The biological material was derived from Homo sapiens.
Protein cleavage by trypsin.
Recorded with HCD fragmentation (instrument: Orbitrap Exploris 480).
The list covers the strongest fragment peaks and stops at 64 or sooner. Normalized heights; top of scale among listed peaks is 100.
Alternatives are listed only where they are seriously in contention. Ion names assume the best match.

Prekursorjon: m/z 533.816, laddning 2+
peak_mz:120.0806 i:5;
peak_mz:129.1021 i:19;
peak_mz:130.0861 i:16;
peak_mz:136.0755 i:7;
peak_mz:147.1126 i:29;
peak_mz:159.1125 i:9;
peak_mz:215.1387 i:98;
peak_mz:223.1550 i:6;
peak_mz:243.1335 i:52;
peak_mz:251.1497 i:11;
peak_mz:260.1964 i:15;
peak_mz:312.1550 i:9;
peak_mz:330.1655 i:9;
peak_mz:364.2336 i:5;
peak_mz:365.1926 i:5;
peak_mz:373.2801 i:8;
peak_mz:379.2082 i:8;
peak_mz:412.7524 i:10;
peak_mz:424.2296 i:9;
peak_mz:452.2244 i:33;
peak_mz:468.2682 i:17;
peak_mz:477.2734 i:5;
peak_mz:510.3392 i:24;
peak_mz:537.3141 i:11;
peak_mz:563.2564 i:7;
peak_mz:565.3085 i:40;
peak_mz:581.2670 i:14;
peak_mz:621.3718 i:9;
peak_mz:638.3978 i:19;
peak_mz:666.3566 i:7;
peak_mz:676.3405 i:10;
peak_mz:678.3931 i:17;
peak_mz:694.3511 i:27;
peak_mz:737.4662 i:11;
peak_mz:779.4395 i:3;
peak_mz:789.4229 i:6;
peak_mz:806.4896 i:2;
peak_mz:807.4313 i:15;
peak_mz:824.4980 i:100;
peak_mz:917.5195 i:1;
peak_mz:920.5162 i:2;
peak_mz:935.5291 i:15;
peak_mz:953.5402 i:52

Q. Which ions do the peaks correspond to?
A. 147.1126 [y1 +K], 260.1964 [y2 +L], 373.2801 [y3 +I], 510.3392 [y4 +H], 638.3978 [y5 +Q], 737.4662 [y6 +V], 824.4980 [y7 +S], 412.7524 [y7^2], 953.5402 [y8 +E], 477.2734 [y8^2], 243.1335 [b2 +IE], 330.1655 [b3 +S], 694.3511 [b6 +VQH], 807.4313 [b7 +I], 920.5162 [b8 +L], 129.1021 [y1-H2O], 130.0861 [y1-NH3], 621.3718 [y5-NH3], 806.4896 [y7-H2O], 935.5291 [y8-H2O], 468.2682 [y8-H2O^2], 312.1550 [b3-H2O], 676.3405 [b6-H2O], 789.4229 [b7-H2O], 215.1387 [a2], 666.3566 [a6], 779.4395 [a7], 223.1550 [internal-HI-CO], 251.1497 [internal-HI], 364.2336 [internal-HIL], 365.1926 [internal-VQH], 379.2082 [internal-QHI], 452.2244 [internal-SVQH]

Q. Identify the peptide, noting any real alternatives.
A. IESVQHILK 0.99